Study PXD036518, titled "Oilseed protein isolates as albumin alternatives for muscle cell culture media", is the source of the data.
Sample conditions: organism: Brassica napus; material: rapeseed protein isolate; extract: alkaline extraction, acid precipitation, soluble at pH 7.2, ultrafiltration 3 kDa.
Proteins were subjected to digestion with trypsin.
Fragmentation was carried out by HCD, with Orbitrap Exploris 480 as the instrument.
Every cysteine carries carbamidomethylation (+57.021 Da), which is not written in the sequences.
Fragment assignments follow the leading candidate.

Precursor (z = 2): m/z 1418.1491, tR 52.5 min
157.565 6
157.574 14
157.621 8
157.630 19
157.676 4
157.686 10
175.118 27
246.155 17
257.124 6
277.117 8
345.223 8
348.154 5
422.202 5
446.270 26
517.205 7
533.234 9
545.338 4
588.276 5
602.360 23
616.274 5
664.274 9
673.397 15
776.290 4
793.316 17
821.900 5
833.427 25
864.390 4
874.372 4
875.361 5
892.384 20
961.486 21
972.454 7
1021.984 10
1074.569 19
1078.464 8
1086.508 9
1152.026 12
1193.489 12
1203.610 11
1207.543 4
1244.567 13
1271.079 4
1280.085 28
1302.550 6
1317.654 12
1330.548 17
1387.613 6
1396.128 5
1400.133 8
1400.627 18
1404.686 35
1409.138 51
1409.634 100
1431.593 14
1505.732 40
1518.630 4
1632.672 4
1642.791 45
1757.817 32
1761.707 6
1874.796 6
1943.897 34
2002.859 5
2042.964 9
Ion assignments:
175.118: y1
246.155: y2
345.223: y3
446.270: y4
545.338: y5
602.360: y6
673.397: y7
833.427: y8
961.486: y9
1074.569: y10
1203.610: y11
1317.654: y12
1404.686: y13
1505.732: y14
1642.791: y15
821.900: y15^2+
1757.817: y16
1943.897: y17
972.454: y17^2+
2042.964: y18
1021.984: y18^2+
1086.508: y19^2+
1152.026: y20^2+
1244.567: y22^2+
1280.085: y23^2+
277.117: b2
348.154: b3
533.234: b5
664.274: b6
793.316: b7
892.384: b8
1078.464: b9
1193.489: b10
1330.548: b11
1431.593: b12
1518.630: b13
1632.672: b14
1761.707: b15
1874.796: b16
2002.859: b17
1207.543: y21-NH3^2+
1271.079: y23-H2O^2+
776.290: b7-NH3
874.372: b8-H2O
875.361: b8-NH3
864.390: a8
1302.550: a11
1409.138: precursor-H2O^2+
1409.634: precursor-NH3^2+
257.124: internal AGQ
Possible identities:
- FEAGQMEVWDHTSNELQCAGVTVAR, very high, 99%
Modifications: only the fixed ones
Calculated monoisotopic mass: 2834.2752 Da
Mass error: +3.0 ppm
Matched intensity: 87%
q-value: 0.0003